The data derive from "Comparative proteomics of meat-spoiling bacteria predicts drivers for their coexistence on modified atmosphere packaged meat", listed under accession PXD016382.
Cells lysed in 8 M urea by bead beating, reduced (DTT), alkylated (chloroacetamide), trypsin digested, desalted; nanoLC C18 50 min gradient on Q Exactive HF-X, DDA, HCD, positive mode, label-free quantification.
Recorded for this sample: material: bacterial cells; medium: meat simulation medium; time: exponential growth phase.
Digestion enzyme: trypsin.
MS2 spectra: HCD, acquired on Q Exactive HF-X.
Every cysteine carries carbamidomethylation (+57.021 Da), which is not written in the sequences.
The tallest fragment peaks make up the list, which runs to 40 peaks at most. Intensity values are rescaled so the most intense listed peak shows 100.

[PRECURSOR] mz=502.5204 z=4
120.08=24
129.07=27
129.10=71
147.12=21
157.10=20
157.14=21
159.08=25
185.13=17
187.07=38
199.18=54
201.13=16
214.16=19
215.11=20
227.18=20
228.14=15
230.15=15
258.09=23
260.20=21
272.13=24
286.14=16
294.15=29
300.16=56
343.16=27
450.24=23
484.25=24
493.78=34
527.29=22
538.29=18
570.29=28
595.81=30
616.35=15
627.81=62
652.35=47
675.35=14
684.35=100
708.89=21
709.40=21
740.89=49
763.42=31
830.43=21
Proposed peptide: AGVDALIIDTAHGHSVGVM(+15.99)K (prob. 99%)
Theoretical neutral mass: 2006.0255 Da
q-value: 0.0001
Source protein: Inosine-5'-monophosphate dehydrogenase (guaB, A0A1D2KFH5)
Residues: 243-262
Observed mass: 2006.052 Da
Residues whose order the peaks leave open: A1-G2, A5-L6, T10-A11, G13-V16, G17-V18
Annotated peaks: 147.12 = y1 | 294.15 = y2 | 450.24 = y4 | 830.43 = y8 | 484.25 = y9++ | 570.29 = y11++ | 627.81 = y12++ | 684.35 = y13++ | 740.89 = y14++ | 129.07 = b2 | 228.14 = b3 | 343.16 = b4 | 527.29 = b6 | 129.10 = y1-H2O | 230.15 = y2-CH4SO | 595.81 = y12-CH4SO++ | 652.35 = y13-CH4SO++ | 675.35 = y13-H2O++ | 708.89 = y14-CH4SO++ | 272.13 = GVD internal | 286.14 = VDA internal | 300.16 = DAL internal | 709.40 = y14-CH4SO++ iso1